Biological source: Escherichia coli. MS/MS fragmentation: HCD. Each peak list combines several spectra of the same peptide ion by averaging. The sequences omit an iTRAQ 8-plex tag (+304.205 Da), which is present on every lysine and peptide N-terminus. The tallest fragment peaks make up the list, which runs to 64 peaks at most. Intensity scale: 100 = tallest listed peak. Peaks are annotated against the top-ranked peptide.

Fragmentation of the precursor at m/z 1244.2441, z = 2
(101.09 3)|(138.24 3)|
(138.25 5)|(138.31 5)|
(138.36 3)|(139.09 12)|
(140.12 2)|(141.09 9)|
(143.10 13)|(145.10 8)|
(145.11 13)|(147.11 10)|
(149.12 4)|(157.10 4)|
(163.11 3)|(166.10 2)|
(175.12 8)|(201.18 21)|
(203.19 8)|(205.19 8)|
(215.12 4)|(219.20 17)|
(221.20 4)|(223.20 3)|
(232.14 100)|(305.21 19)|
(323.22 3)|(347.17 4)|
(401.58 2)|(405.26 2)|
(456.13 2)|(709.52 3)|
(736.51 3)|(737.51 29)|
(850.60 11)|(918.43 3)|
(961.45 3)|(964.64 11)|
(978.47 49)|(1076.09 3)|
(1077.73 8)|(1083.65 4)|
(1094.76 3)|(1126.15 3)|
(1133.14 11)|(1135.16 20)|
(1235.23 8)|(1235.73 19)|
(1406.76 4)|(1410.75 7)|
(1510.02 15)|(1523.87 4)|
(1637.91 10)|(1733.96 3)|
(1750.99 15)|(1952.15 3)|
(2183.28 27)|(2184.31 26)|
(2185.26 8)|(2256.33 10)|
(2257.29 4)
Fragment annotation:
175.12 → y1 +R
232.14 → y2 +G
347.17 → y3 +D
978.47 → y9
1410.75 → y10 +K
1523.87 → y11 +I
1637.91 → y12 +N
1750.99 → y13 +L
737.51 → b1 +K
850.60 → b2 +L
964.64 → b3 +N
1077.73 → b4 +I
1510.02 → b5 +K
2256.33 → b12
215.12 → y2-NH3
961.45 → y9-NH3
1733.96 → y13-NH3
709.52 → a1
1235.23 → precursor-H2O 2+
1235.73 → precursor-NH3 2+
305.21 → cleaved tag
Likeliest peptide: KLNIKPGQTTFDGR
Estimated confidence: 0.99
Formula: C90[13C]21H187N30[15N]3O30; Monoisotopic mass: 2486.4737 Da; Intensity explained: 54%; Protein match: NADH-quinone oxidoreductase subunit E (nuoE, P0AFD1); Location: 112-125; Protein's organism: Escherichia coli; Order taken from the database: P6-F11